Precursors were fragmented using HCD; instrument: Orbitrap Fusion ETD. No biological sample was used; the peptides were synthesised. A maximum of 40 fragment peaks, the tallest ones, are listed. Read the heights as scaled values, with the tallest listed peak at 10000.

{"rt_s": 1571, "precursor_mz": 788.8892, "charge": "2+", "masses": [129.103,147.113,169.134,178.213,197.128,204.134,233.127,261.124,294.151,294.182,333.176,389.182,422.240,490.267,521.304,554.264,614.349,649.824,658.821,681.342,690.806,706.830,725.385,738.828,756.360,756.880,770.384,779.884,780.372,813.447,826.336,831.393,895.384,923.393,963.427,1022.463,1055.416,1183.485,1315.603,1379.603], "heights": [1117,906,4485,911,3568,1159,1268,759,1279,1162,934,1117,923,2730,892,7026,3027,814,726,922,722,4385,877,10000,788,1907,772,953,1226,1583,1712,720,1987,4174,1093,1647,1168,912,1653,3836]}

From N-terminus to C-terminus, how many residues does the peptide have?
14 amino acid residues.

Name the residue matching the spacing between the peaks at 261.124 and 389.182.
Observed difference: 128.058. Matching residue: glutamine (Q). Residue mass: 128.059.

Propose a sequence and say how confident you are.
PYQM[Oxidation]EVAQPALEGK
Confidence: 99%
Could also be: n/a

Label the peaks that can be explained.
129.103 y1-H2O | 147.113 y1 | 204.134 y2 | 233.127 a2 | 261.124 b2 | 333.176 y3 | 389.182 b3 | 614.349 y6 | 649.824 y12-H2O++ | 725.385 y7-NH3 | 756.880 p-CH4SO++ | 779.884 p-H2O++ | 780.372 p-NH3++ | 813.447 y8 | 963.427 b8

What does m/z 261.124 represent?
The signal at m/z 261.124 is annotated b2: the first 2 residues (PY), charge 1+.